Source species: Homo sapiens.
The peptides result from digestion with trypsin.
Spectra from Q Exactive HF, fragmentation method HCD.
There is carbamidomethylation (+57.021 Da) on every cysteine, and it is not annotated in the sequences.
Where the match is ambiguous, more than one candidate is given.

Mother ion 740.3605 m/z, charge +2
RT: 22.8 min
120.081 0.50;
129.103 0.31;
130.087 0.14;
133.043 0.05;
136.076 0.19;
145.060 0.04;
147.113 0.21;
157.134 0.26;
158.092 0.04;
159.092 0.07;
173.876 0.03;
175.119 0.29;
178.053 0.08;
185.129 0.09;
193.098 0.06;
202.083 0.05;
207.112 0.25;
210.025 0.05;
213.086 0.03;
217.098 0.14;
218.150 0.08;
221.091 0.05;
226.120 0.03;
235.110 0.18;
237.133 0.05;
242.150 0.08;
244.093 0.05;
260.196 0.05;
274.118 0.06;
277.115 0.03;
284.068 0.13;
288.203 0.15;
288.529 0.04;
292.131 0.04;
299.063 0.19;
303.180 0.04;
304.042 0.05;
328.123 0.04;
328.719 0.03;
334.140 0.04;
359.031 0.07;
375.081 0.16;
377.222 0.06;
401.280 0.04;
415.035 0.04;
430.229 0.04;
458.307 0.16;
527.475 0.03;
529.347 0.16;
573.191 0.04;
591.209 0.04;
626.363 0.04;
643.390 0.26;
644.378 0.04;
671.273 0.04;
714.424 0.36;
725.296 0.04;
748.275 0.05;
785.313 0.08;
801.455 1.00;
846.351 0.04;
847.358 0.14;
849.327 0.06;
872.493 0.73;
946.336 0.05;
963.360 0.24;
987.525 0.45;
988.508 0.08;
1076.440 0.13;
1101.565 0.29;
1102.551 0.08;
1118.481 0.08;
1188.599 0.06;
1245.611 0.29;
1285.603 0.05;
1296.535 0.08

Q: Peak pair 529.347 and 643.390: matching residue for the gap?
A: With a residue mass of 114.043, asparagine (N) matches the gap of 114.043.

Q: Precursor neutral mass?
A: 1478.706 Da, from (m/z − 1.00728) × 2.

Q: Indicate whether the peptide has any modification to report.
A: No.

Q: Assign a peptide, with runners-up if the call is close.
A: FSGSNDASANAGILR
Assignment confidence: 0.99

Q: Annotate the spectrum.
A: y8 = 801.46; y9 = 872.49; imm. F = 120.08; y10 = 987.53; y7 = 714.42; y1 = 175.12; y11 = 1101.57; y13 = 1245.61; y6 = 643.39; a2 = 207.11; b2 = 235.11; y4 = 458.31; y5 = 529.35; y2 = 288.20; b2-H2O = 217.10; int(AGI) = 242.15; y12 = 1188.60; b3-H2O = 274.12; int(SN) = 202.08; y1-NH3 = 158.09; int(SG) = 145.06; y3 = 401.28; y6-NH3 = 626.36; b3 = 292.13; b6-NH3 = 591.21

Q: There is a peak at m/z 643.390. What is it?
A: m/z 643.390 corresponds to y6, i.e. the last 6 residues (NAGILR), charge 1+.

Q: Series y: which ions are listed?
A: y1, y2, y3, y4, y5, y6, y7, y8, y9, y10, y11, y12 and y13.

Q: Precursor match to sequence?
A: Expected m/z 740.3630; deviation -3.3 ppm.

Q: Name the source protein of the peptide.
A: Immunoglobulin lambda variable 5-52 (IGLV5-52, A0A0A0MRZ9), residues 87 to 101.